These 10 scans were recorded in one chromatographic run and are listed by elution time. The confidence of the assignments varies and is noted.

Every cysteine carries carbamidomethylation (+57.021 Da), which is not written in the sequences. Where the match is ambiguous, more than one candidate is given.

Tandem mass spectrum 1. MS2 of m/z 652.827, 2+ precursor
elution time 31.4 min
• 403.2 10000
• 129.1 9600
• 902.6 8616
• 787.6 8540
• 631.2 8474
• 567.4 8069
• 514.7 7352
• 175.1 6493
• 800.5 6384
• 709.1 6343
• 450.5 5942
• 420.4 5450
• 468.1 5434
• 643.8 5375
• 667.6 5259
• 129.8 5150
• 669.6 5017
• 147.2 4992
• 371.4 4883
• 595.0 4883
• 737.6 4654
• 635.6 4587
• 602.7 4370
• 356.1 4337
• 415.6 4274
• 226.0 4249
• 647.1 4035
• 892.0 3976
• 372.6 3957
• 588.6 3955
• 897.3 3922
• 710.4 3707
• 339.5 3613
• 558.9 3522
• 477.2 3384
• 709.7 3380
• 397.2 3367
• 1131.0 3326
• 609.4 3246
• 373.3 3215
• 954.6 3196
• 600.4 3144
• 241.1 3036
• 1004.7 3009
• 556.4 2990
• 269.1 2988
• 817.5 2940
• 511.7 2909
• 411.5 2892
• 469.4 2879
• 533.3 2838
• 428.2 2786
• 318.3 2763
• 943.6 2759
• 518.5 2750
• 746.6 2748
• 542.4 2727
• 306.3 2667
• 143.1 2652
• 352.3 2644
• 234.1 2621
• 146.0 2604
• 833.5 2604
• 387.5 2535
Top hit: TRDVSLDDVER 85%; other 15%
Modifications: none
Assigned peaks:
  175.1 y1
  403.2 y3
  518.5 y4
  746.6 y6
  833.5 y7
  373.3 b3
  787.6 b7
  902.6 b8
  542.4 b5-NH3
  643.8 precursor-H2O++

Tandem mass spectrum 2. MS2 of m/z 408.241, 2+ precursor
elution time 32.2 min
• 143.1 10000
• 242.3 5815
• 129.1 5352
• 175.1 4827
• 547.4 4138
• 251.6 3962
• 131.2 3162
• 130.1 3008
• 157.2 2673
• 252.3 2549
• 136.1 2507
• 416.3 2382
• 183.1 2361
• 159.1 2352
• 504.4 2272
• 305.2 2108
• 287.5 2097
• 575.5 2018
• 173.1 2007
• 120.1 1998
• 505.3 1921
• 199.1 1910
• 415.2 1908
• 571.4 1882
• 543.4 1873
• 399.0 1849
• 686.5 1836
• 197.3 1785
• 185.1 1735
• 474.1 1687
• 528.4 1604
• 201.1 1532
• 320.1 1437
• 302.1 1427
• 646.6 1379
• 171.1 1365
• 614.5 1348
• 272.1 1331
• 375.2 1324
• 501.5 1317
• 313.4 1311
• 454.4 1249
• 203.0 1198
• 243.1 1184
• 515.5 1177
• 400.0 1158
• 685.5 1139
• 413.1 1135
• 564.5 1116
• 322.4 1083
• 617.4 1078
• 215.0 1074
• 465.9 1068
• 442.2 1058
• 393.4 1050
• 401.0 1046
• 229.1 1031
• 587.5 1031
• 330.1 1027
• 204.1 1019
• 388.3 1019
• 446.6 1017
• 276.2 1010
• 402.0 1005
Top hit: EAAKQIR 40%; ASLQQLR 20%; other 40%
Assigned peaks for the leading candidate:
  175.1 y1
  416.3 y3
  686.5 y6
  201.1 b2
  272.1 b3
  183.1 b2-H2O
  173.1 a2

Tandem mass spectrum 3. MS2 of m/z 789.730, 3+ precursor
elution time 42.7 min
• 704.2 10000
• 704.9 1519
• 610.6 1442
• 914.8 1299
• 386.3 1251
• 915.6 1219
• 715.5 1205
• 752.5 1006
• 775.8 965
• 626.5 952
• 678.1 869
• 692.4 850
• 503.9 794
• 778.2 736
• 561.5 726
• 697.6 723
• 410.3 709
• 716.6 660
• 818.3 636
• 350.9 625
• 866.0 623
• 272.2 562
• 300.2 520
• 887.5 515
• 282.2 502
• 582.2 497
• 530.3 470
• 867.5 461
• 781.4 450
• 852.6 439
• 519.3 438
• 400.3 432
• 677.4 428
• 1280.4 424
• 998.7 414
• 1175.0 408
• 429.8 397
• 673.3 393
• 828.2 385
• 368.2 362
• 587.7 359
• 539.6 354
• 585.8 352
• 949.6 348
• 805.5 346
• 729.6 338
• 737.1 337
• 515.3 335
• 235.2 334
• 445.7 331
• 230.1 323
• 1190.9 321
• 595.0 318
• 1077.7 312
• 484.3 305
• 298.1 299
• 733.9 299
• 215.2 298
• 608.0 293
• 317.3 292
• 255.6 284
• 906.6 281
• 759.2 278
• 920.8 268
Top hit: no peptide assigned

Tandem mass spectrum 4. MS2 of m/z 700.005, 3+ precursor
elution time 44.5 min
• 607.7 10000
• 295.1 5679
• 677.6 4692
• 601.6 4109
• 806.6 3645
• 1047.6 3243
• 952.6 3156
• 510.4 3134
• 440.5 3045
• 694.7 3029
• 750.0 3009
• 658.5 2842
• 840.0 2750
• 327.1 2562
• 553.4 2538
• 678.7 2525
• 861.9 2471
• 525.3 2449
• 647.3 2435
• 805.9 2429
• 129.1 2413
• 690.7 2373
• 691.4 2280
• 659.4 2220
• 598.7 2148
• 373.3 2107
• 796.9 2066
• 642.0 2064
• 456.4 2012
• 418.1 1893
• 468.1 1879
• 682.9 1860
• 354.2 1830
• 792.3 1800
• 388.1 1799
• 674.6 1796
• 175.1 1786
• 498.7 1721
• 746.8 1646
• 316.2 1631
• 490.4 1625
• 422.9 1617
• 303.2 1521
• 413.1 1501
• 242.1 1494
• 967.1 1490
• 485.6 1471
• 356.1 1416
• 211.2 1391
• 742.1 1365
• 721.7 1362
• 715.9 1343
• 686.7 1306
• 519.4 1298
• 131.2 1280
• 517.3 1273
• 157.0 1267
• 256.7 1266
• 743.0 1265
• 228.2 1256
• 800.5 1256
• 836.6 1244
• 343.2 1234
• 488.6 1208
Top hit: LQAEAGHAVGLVCDASTGGER 90%
Modifications: only the fixed ones
Assigned peaks:
  175.1 y1
  519.4 y5
  677.6 y7
  952.6 y9
  510.4 y15+++
  468.1 b10++
  1047.6 b11
  343.2 y3-H2O
  553.4 b6-NH3 or y17+++
  678.7 y7 iso1

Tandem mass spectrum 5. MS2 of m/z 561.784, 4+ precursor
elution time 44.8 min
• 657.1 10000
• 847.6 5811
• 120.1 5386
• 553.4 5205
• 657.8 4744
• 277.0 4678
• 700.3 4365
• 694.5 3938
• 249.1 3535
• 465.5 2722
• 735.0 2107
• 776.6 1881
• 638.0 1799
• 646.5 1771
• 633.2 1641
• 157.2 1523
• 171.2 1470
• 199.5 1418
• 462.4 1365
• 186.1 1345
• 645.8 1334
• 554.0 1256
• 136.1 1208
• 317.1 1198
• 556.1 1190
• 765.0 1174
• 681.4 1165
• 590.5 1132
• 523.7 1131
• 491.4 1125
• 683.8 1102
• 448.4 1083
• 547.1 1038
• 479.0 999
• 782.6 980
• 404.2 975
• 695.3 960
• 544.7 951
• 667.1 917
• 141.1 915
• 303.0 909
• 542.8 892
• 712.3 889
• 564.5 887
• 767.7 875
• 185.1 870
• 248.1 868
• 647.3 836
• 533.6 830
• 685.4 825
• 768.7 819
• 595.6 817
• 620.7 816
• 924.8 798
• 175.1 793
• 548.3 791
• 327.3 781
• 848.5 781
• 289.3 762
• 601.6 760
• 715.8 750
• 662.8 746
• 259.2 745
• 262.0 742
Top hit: RRYGLPADYPTVSSNYSAAR 95%
Modifications: none
Assigned peaks:
  175.1 y1
  317.1 y3
  404.2 y4
  681.4 y6
  715.8 y13++
  465.5 b8++
  547.1 b9++
  595.6 b10++
  645.8 b11++
  782.6 b14++
  847.6 y16-H2O++
  157.2 b2++ or y1-H2O
  136.1 Y immonium

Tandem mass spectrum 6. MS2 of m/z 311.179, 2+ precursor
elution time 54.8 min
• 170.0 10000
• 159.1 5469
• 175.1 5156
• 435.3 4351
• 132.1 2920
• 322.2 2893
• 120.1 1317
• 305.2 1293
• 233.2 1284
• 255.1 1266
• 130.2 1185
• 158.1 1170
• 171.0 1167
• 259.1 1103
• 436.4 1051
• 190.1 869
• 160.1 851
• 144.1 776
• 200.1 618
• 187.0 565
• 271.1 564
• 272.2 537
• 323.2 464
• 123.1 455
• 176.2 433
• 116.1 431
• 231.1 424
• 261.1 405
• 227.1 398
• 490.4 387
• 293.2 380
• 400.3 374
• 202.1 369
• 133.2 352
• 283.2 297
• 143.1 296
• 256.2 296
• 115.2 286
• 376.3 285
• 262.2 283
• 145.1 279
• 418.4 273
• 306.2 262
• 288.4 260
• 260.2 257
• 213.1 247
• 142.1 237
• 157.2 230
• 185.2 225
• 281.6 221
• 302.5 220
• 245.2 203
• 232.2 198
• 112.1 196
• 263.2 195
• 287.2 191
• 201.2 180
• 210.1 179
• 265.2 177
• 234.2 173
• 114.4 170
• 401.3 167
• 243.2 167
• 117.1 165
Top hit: no confident match

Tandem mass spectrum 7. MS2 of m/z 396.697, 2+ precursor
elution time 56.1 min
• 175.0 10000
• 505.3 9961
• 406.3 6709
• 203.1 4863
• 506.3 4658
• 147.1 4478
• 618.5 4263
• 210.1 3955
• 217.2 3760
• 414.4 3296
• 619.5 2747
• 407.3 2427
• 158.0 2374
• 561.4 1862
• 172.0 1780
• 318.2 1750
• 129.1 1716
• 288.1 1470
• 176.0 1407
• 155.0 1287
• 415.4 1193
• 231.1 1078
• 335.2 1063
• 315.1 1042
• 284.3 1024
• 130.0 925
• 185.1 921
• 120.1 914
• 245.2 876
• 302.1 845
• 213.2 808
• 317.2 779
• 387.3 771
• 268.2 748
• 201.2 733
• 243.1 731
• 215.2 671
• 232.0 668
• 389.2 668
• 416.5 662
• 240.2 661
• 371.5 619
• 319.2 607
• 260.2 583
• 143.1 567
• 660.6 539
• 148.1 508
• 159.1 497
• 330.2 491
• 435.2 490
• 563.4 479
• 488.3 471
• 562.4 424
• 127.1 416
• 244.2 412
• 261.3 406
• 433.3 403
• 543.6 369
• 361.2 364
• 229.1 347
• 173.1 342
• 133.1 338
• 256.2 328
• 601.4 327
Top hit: unassigned

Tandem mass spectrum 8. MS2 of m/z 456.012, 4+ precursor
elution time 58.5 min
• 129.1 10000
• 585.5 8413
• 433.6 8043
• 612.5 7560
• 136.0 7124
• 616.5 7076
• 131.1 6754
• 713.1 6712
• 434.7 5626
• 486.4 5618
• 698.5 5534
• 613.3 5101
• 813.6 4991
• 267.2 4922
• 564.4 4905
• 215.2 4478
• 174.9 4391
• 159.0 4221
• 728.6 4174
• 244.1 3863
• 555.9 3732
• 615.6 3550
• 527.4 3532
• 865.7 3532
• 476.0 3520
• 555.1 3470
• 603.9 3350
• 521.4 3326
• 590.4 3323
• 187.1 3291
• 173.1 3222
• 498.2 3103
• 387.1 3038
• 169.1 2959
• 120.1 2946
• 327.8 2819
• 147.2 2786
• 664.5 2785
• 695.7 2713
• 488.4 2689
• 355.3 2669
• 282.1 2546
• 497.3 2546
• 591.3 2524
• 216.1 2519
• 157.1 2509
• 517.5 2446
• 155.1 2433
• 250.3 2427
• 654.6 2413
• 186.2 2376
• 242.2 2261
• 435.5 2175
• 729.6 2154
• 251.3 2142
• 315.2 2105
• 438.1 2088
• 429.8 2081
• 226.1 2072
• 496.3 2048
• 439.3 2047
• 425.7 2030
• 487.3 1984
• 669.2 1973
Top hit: LQGVSINDKHIEVIVR with an M+1 precursor 85%; other 15%
Modifications: none
Assigned peaks:
  486.4 y4
  615.6 y5
  728.6 y6
  865.7 y7
  555.1 y9++
  527.4 y14+++
  242.2 b2
  487.3 y4 iso1
  729.6 y6 iso1

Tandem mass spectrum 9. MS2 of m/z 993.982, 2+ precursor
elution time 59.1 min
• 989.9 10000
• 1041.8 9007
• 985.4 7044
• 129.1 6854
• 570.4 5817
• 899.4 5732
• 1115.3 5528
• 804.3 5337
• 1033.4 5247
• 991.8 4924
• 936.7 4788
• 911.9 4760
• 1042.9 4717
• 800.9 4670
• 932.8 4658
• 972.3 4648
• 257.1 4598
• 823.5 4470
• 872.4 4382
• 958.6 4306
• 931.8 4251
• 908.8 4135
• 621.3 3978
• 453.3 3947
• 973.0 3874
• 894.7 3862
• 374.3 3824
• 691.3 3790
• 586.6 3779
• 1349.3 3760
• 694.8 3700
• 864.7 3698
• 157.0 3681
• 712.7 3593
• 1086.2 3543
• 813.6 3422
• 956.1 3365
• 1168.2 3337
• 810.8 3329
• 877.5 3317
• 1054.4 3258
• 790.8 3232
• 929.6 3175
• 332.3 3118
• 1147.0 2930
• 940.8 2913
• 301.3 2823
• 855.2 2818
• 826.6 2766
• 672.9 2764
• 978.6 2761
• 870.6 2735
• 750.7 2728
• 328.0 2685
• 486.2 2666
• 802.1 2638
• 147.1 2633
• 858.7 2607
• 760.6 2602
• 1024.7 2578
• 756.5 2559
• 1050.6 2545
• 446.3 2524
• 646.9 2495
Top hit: no confident match

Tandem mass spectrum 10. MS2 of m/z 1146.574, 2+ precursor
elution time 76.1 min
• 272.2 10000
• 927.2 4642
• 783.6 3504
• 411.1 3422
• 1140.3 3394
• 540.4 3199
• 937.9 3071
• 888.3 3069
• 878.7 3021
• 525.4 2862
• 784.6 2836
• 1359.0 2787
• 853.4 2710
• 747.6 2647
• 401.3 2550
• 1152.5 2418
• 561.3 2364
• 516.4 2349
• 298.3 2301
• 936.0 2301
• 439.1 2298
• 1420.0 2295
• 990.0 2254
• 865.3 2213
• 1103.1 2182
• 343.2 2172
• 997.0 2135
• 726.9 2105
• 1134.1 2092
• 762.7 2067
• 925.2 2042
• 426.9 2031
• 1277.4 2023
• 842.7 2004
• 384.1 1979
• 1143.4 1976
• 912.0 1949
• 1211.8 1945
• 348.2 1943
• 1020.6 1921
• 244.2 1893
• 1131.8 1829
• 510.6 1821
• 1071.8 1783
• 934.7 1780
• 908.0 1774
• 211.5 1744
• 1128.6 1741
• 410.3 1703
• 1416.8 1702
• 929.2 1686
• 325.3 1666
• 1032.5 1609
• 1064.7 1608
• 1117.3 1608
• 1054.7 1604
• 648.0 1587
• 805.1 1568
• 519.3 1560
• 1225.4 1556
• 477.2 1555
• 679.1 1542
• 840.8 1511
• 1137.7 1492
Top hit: none found

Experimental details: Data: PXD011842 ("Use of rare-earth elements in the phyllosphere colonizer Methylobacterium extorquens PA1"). The specimen is from Methylorubrum extorquens PA1. Protein digestion was performed with trypsin. MS instrument: Orbitrap Fusion | fragmentation: HCD. Fragment m/z values are accurate only to about 0.5.